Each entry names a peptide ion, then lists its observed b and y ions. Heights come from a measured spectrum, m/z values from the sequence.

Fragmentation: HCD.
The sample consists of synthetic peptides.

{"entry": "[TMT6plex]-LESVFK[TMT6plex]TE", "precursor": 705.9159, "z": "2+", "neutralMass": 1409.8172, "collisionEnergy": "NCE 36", "peaks": {"343.25": [71, "b1"], "472.30": [78, "b2"], "559.33": [100, "b3"], "581.87": [46, "b6^2+"], "606.37": [45, "y3"], "632.39": [31, "b7^2+"], "658.40": [80, "b4"], "753.43": [63, "y4"], "805.47": [59, "b5"], "852.50": [22, "y5"], "939.53": [60, "y6"], "1068.58": [63, "y7"]}}

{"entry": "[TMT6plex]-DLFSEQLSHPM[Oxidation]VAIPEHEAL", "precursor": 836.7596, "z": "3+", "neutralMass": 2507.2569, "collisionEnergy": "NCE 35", "peaks": {"132.10": [10, "y1"], "203.14": [3, "y2"], "345.20": [28, "b1"], "458.28": [19, "b2"], "469.24": [21, "y4"], "605.35": [25, "b3"], "611.81": [3, "y11^2+"], "643.83": [30, "b9^2+"], "692.38": [23, "b4"], "695.34": [34, "y6"], "765.88": [38, "b11^2+"], "815.41": [47, "b12^2+"], "821.42": [30, "b5"], "850.93": [96, "b13^2+"], "907.47": [100, "b14^2+"], "949.48": [48, "b6"], "956.00": [4, "b15^2+"], "1020.52": [45, "b16^2+"], "1062.57": [32, "b7"], "1149.60": [45, "b8"], "1222.61": [3, "y11"], "1286.66": [22, "b9"]}}

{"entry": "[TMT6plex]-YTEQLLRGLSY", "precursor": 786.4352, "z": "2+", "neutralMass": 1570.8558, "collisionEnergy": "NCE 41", "peaks": {"182.08": [14, "y1"], "269.11": [18, "y2"], "393.23": [28, "b1"], "494.28": [19, "b2"], "567.33": [16, "b7^2+"], "595.32": [22, "y5"], "595.84": [7, "b8^2+"], "623.32": [51, "b3"], "652.38": [5, "b9^2+"], "695.90": [7, "b10^2+"], "708.40": [8, "y6"], "751.38": [100, "b4"], "821.49": [9, "y7"], "864.47": [66, "b5"], "949.55": [26, "y8"], "977.55": [20, "b6"], "1078.59": [11, "y9"], "1179.64": [28, "y10"], "1190.67": [2, "b8"]}}

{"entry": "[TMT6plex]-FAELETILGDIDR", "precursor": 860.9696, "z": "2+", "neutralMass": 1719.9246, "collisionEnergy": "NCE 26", "peaks": {"175.12": [89, "y1"], "290.15": [4, "y2"], "377.24": [39, "b1"], "403.23": [100, "y3"], "448.28": [18, "b2"], "518.26": [4, "y4"], "575.28": [18, "y5"], "577.32": [39, "b3"], "688.36": [14, "y6"], "690.40": [21, "b4"], "801.45": [7, "y7"], "819.45": [43, "b5"], "902.49": [36, "y8"], "920.49": [18, "b6"], "1031.54": [21, "y9"], "1033.58": [29, "b7"], "1144.62": [32, "y10"], "1146.66": [29, "b8"], "1203.68": [7, "b9"], "1273.66": [18, "y11"], "1318.71": [71, "b10"], "1344.70": [36, "y12"], "1431.79": [4, "b11"], "1546.82": [57, "b12"]}}

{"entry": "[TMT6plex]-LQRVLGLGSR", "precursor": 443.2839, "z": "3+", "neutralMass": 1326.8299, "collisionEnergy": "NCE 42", "peaks": {"175.12": [88, "y1"], "216.63": [1, "y4^2+"], "262.15": [8, "y2"], "314.21": [57, "b3^2+"], "319.17": [42, "y3"], "343.25": [88, "b1"], "363.74": [8, "b4^2+"], "420.29": [5, "b5^2+"], "429.27": [8, "y8^2+"], "432.26": [19, "y4"], "448.80": [42, "b6^2+"], "471.31": [39, "b2"], "489.28": [100, "y5"], "493.30": [10, "y9^2+"], "505.34": [11, "b7^2+"], "533.85": [19, "b8^2+"], "577.37": [13, "b9^2+"], "602.36": [54, "y6"], "627.41": [2, "b3"], "701.43": [26, "y7"], "896.59": [4, "b6"]}}

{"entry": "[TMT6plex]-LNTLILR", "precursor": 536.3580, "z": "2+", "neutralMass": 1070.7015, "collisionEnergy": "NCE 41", "peaks": {"175.12": [100, "y1"], "288.20": [10, "y2"], "343.25": [18, "b1"], "365.23": [2, "y6^2+"], "401.29": [7, "y3"], "457.30": [24, "b2"], "558.34": [83, "b3"], "615.42": [8, "y5"], "671.43": [94, "b4"], "729.46": [24, "y6"], "784.51": [40, "b5"]}}

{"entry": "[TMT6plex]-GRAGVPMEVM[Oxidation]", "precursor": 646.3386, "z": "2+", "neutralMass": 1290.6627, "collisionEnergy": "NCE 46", "peaks": {"166.05": [100, "y1"], "265.12": [11, "y2"], "287.19": [8, "b1"], "335.71": [17, "b5^2+"], "384.24": [83, "b6^2+"], "443.29": [17, "b2"], "449.76": [43, "b7^2+"], "514.28": [49, "b8^2+"], "571.35": [26, "b4"], "670.42": [43, "b5"], "767.47": [8, "b6"], "898.51": [25, "b7"], "1027.56": [23, "b8"]}}

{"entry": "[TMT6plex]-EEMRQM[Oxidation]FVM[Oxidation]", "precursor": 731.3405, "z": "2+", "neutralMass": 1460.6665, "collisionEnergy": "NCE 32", "peaks": {"166.05": [55, "y1"], "265.12": [27, "y2"], "359.21": [43, "b1"], "388.20": [32, "b4^2+"], "452.23": [27, "b5^2+"], "488.26": [71, "b2"], "525.75": [12, "b6^2+"], "599.28": [61, "b7^2+"], "619.30": [30, "b3"], "648.82": [100, "b8^2+"], "775.40": [27, "b4"], "974.43": [9, "y7"], "1050.49": [7, "b6"], "1197.56": [7, "b7"]}}

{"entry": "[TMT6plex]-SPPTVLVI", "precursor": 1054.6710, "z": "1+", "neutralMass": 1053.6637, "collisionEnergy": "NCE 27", "peaks": {"317.20": [15, "b1"], "414.26": [1, "b2"], "612.36": [10, "b4"], "641.42": [2, "y6"], "711.42": [34, "b5"], "738.48": [100, "y7"], "824.51": [39, "b6"], "923.58": [47, "b7"]}}